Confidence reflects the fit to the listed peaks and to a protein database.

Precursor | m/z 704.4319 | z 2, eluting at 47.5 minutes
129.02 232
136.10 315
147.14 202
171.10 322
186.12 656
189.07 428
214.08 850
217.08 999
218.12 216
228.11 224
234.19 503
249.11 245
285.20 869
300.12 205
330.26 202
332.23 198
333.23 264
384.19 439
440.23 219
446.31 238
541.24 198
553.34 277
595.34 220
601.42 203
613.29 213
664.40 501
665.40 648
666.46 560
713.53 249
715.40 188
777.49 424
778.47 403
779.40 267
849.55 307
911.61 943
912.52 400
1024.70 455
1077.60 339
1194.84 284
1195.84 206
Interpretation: NVAVLPVENIIVK
Confidence in the match: 0.99
PTMs: none | Chemical formula: C65H114N16O18 | Theoretical neutral mass: 1406.8497 Da | Intensity explained: 38% | Backbone bonds with an ion: 6 of 12 | Neutral mass: 1406.849 Da
Labelled peaks:
mz,ion
147.14,y1
186.12,a2
214.08,b2
228.11,y2-H2O
285.20,b3
384.19,b4
715.40,y6
911.61,y8
912.52,y8 isotope
1024.70,y9
1194.84,y11
1195.84,y11 isotope

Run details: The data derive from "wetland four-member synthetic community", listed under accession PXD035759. The sample: organism: Ruminiclostridium cellulolyticum + Desulfovibrio vulgaris + Methanospirillum hungatei + Methanosaeta concilii; strain: H10 + Hildenborough + JF-1 + GP6; material: cells (quad-culture cell pellet); medium: modified VM medium with 10 g/L cellulose. Proteins were cut into peptides with trypsin. Acquired on LTQ Orbitrap Elite with HCD. The fragment scans are low resolution (about ±0.5 m/z).